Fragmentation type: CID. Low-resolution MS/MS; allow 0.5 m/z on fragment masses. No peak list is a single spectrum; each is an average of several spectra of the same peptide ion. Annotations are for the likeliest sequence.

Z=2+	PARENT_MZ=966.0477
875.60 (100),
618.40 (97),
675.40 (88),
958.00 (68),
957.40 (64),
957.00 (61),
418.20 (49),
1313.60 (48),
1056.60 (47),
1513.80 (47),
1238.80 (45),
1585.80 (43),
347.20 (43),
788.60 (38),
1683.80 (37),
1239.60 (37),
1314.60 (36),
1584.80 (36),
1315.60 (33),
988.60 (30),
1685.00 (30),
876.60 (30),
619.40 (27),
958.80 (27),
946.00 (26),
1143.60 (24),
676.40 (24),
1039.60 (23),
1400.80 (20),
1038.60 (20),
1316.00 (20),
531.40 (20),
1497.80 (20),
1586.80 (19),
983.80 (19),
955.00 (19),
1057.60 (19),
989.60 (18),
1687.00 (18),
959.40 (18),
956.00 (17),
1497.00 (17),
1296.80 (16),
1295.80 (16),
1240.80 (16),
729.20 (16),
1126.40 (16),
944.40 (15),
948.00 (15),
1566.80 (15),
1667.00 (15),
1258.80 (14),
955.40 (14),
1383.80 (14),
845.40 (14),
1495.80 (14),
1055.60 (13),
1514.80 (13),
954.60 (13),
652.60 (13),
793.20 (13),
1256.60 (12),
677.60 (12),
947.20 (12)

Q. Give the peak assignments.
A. 347.20: y3; 418.20: y4; 531.40: y5; 618.40: y6; 619.40: y6 M+1; 675.40: y7; 676.40: y7 M+1; 729.20: b7; 788.60: y8; 875.60: y9; 876.60: y9 M+1; 957.40: prec-H2O 2+; 958.00: prec-NH3 2+; 988.60: y10; 989.60: y10 M+1; 1038.60: b10-H2O; 1039.60: b10-NH3; 1056.60: b10; 1057.60: b10 M+1; 1143.60: b11; 1256.60: b12; 1313.60: b13; 1314.60: b13 M+1; 1383.80: b14-NH3; 1400.80: b14; 1495.80: b15-H2O; 1513.80: b15; 1514.80: b15 M+1; 1566.80: b16-H2O; 1584.80: b16; 1585.80: b16 M+1; 1683.80: b17; 1685.00: b17 M+1

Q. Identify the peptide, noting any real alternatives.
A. DLAAVQMTLLSLGSLAVTK
Confidence in the match: 99%

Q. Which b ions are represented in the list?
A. b7, b10, b11, b12, b13, b14, b15, b16 and b17.

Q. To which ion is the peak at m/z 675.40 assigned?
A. The ion y7 gives the peak at m/z 675.40; it corresponds to the last 7 residues (GSLAVTK), charge 1+.

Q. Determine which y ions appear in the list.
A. y3, y4, y5, y6, y7, y8, y9 and y10.